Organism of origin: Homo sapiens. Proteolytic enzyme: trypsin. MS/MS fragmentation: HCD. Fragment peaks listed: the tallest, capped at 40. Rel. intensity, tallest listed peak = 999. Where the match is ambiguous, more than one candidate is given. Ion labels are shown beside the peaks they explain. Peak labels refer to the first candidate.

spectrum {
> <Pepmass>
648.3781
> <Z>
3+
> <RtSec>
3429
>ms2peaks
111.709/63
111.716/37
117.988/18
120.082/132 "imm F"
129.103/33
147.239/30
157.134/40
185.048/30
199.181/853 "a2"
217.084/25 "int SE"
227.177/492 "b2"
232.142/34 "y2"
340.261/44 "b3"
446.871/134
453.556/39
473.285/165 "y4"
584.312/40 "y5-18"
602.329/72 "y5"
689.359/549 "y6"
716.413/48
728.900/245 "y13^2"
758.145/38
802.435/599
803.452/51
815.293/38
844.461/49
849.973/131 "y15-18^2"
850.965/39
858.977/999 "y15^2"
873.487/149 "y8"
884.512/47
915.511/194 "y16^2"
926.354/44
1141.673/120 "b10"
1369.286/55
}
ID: IILFGRELQALSEQLGR (99%)
Mods: none; Error: +6.4 ppm; Explained intensity: 75%; Backbone bonds with an ion: 10 of 16; Protein's organism: Homo sapiens; Precursor neutral mass: 1942.112 Da